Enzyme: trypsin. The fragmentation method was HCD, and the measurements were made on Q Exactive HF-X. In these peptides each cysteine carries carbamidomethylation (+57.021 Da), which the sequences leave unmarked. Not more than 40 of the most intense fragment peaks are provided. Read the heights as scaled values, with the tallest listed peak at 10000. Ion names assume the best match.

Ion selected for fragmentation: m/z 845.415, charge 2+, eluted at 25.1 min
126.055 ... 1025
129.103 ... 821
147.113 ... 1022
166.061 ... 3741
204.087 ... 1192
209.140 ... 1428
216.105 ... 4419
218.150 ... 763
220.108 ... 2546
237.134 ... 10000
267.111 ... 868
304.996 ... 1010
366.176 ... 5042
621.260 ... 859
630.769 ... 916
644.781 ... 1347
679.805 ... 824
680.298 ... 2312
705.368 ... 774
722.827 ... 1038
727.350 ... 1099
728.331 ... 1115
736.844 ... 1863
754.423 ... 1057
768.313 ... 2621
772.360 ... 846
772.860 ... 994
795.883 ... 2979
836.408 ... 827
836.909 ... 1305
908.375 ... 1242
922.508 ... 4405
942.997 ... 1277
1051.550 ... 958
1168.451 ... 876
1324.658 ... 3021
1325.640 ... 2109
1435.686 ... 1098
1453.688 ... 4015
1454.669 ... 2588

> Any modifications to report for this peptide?
No, nothing to report.

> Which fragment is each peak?
y1-H2O 129.103 | y1 147.113 | a2 209.140 | y2 218.150 | b2 237.134 | internal HE 267.111 | b3 366.176 | b6-H2O 621.260 | b12++ 644.781 | b13++ 680.298 | y14++ 727.350 | b14-NH3++ 728.331 | b14++ 736.844 | y7 754.423 | b7 768.313 | b15++ 772.360 | b15++ 13C 772.860 | y15++ 795.883 | parent-H2O++ 836.408 | parent-NH3++ 836.909 | y9 922.508 | y10 1051.550 | y13 1324.658 | y14-H2O 1435.686 | y14 1453.688 | b14-H2O 1454.669

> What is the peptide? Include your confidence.
VHEGSEEPATHNALAK
Match confidence: 0.99